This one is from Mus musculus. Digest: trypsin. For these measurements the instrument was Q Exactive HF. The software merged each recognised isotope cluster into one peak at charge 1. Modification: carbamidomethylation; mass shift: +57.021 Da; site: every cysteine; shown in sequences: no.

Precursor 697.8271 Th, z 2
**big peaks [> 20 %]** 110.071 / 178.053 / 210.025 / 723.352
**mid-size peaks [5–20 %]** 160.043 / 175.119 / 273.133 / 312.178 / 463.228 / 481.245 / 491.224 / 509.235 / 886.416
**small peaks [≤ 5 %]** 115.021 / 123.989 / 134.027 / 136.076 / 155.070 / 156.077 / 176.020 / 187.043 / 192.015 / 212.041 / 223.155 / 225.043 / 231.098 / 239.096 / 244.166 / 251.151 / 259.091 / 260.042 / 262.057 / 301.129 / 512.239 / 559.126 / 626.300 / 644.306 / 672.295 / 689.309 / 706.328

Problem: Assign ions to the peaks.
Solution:
175.119,y1
312.178,y2
626.300,y5
723.352,y6
886.416,y7
512.239,y8++
259.091,b2
509.235,b4
672.295,b5
706.328,y6-NH3
491.224,b4-H2O
231.098,a2
644.306,a5
689.309,parent-NH3++
110.071,imm(H)
136.076,imm(Y)

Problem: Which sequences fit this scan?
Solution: {"EELHYPQGEHR": "99%"}

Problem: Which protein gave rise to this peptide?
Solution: Reticulocalbin-2 (Rcn2, Q8BP92), residues 29 to 39.

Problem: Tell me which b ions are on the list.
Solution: b2, b4 and b5.